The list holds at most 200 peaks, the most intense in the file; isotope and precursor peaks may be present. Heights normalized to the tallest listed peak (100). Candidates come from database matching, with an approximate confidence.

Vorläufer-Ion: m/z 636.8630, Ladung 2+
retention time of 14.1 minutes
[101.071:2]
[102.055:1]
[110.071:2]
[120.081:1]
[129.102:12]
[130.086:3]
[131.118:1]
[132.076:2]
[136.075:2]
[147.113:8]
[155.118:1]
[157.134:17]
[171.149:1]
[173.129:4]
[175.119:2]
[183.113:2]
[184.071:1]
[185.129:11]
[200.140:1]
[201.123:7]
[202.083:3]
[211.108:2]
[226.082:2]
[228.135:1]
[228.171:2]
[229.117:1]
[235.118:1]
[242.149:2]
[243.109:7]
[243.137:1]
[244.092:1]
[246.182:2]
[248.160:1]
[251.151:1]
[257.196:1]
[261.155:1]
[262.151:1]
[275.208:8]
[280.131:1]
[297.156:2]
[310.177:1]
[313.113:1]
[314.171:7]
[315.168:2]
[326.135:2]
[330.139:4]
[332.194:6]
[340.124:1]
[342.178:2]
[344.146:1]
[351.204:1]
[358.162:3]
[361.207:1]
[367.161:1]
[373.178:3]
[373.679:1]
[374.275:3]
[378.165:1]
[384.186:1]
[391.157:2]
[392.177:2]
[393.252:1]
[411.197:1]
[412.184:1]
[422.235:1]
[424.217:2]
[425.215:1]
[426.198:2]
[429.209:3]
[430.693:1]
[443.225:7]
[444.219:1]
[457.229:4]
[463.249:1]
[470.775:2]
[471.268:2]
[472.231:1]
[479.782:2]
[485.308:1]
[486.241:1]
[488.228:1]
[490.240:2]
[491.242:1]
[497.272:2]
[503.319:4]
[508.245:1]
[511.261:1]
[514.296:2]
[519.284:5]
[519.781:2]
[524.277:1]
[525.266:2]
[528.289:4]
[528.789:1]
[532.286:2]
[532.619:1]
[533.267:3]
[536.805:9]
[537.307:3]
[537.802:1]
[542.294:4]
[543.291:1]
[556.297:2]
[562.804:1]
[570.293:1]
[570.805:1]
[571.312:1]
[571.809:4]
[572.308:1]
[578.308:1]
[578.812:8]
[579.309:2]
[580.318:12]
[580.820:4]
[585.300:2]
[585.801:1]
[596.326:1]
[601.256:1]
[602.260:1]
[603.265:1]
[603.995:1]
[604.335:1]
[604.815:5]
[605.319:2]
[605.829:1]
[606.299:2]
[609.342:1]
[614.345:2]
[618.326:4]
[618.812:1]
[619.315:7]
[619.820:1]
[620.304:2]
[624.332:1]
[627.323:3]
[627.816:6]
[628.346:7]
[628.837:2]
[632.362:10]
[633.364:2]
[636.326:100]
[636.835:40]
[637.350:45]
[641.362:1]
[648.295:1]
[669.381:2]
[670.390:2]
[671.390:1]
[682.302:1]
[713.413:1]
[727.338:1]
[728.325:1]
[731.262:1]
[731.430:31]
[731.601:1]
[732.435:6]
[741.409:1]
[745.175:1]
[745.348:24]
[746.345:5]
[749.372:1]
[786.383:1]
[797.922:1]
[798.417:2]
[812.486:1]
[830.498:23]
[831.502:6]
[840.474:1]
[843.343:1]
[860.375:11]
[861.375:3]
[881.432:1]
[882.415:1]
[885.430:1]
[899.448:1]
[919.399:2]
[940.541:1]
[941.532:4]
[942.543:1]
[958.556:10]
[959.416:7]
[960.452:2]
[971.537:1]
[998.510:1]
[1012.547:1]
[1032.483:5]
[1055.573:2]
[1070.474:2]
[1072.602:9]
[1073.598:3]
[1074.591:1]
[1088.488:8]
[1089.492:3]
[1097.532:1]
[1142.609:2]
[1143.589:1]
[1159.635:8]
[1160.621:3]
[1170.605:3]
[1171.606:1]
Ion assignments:
147.113 → y1+
275.208 → y2+
374.275 → y3+
503.319 → y4+
632.362 → y5+
731.430 → y6+
830.498 → y7+
958.556 → y8+
479.782 → y8++
1072.602 → y9+
536.805 → y9++
1159.635 → y10+
580.318 → y10++
201.123 → b2+
315.168 → b3+
443.225 → b4+
542.294 → b5+
641.362 → b6+
899.448 → b8+
998.510 → b9+
129.102 → y1-H2O+
130.086 → y1-NH3+
257.196 → y2-H2O+
485.308 → y4-H2O+
713.413 → y6-H2O+
812.486 → y7-H2O+
940.541 → y8-H2O+
941.532 → y8-NH3+
470.775 → y8-H2O++
471.268 → y8-NH3++
1055.573 → y9-NH3+
528.289 → y9-NH3++
1142.609 → y10-NH3+
571.312 → y10-H2O++
571.809 → y10-NH3++
183.113 → b2-H2O+
297.156 → b3-H2O+
425.215 → b4-H2O+
426.198 → b4-NH3+
525.266 → b5-NH3+
624.332 → b6-NH3+
881.432 → b8-H2O+
882.415 → b8-NH3+
173.129 → a2+
514.296 → a5+
628.346 → precursor-NH3++
184.071 → int. SN-H2O
200.140 → int. QV-CO
202.083 → int. SN
211.108 → int. VE-H2O
228.135 → int. QV
228.171 → int. VK
229.117 → int. VE
243.109 → int. NQ
330.139 → int. SNQ
342.178 → int. NQV
358.162 → int. VEE
429.209 → int. SNQV
457.229 → int. VVEE
101.071 → Q immonium
102.055 → E immonium
528.789 → y9-NH3++ iso1
537.307 → y9++ iso1
572.308 → y10-NH3++ iso1
580.820 → y10++ iso1
633.364 → y5+ iso1
732.435 → y6+ iso1
831.502 → y7+ iso1
942.543 → y8-NH3+ iso1
1073.598 → y9+ iso1
Interpretation: LSNQVVEEVKK - very high, 99%
Molecular formula: C55H97N15O19 | Calculated monoisotopic mass: 1271.7085 Da | Bonds covered: 10 of 10 | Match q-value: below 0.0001 | Source protein: Cobyrinic acid ac-diamide synthase (Celly_0247, F0RH44) | Protein's organism: Cellulophaga lytica | Observed mass: 1271.711 Da | Stretches of unproven order: none

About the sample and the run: Organisms in this study: Cellulophaga lytica and Pseudosulfitobacter pseudonitzschiae. Conditions of this sample: material: cells from agar colonies; medium: RMAR agar (1.2% agar). Enzyme: trypsin. The instrument was Orbitrap Exploris 480, and the fragmentation method was HCD.